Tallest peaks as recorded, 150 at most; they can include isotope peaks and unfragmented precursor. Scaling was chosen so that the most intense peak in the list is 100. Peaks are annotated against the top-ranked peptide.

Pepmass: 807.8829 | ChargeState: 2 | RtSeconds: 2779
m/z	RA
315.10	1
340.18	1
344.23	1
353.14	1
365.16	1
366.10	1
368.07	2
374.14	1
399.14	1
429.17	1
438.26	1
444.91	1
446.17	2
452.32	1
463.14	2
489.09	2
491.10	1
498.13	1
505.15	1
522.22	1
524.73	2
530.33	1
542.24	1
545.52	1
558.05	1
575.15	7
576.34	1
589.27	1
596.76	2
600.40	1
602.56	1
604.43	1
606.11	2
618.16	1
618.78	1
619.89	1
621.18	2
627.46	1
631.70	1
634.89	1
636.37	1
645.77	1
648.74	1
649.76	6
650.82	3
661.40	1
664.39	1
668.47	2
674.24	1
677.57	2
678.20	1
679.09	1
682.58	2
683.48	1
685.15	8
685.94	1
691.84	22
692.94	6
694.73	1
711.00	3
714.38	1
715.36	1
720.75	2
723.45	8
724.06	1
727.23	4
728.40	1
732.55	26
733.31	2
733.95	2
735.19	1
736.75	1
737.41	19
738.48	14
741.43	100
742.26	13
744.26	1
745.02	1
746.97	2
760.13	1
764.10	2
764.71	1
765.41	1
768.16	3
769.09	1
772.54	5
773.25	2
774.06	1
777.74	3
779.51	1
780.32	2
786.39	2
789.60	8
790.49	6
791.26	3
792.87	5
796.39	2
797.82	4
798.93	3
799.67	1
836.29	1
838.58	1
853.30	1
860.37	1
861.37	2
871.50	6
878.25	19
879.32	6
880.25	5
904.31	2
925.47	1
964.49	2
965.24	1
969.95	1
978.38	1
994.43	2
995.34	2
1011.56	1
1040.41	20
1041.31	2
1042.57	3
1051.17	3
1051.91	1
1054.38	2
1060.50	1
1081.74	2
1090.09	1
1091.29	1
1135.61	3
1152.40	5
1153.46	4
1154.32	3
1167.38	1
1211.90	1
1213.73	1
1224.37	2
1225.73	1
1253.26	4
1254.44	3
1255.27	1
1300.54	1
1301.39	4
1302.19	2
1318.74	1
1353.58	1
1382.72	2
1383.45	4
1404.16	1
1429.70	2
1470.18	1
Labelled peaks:
575.15 b5
576.34 b5 isotope
621.18 y6
691.84 b12++
732.55 b13-H2O++
737.41 b6
741.43 b13++
878.25 y8
879.32 y8 isotope
994.43 b8
995.34 b8 isotope
1040.41 y9
1041.31 y9 isotope
1152.40 b10
Top candidate: GQEFLR[+6.0201]PC[+57.0215]GTTEVD (confidence 0.99)
Molecular formula: C61[13C]6H105N19O25S
Monoisotopic mass: 1613.7451 Da
Explained intensity: 45%
Bond coverage: 6 of 13
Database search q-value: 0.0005
Protein's organism: Mus musculus
Observed mass: 1613.751 Da
Order not shown by the fragments: G1-L5, P7-C8, G9-T10, T11-E12

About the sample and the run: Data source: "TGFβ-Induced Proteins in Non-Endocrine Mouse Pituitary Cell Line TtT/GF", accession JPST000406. Source species: Mus musculus. Experimental condition: strain: TtT/GF; material: cultured cells; silac mix: vehicle (light) and SB431542 TGFβ receptor I inhibitor (heavy); fraction: fraction 2. The enzyme used for digestion was trypsin. Mass spectrometer used: LTQ Orbitrap. The fragment scans are low resolution (about ±0.5 m/z).